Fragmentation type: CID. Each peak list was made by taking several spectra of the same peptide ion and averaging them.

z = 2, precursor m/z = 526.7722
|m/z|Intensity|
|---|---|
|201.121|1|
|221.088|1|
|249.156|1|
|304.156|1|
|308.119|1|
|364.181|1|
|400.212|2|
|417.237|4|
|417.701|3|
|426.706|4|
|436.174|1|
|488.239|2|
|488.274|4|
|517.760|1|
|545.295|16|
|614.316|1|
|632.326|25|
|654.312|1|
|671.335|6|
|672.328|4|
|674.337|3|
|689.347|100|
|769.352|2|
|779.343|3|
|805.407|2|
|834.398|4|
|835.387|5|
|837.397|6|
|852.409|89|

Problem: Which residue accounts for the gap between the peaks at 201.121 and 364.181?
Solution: The gap is 163.060, which matches tyrosine (Y), residue mass 163.063.

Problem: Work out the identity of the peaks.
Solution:
- 201.121: b2
- 221.088: internal YG
- 304.156: y2
- 308.119: internal YGS
- 364.181: b3
- 400.212: y3-NH3
- 417.237: y3
- 417.701: y8-H2O^2
- 426.706: y8^2
- 488.274: y4
- 517.760: parent-H2O^2
- 545.295: y5
- 614.316: y6-H2O
- 632.326: y6
- 671.335: y7-H2O
- 672.328: y7-H2O isotope
- 689.347: y7
- 834.398: y8-H2O
- 835.387: y8-NH3
- 852.409: y8

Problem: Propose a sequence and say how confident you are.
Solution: SLYGSGALER
Certainty: 99%

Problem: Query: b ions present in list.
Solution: b2 and b3.

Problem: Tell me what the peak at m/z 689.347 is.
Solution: Ion: y7. m/z: 689.347. Corresponds to the last 7 residues (GSGALER), charge 1+.

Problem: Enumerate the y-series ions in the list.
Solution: y2, y3, y4, y5, y6, y7 and y8.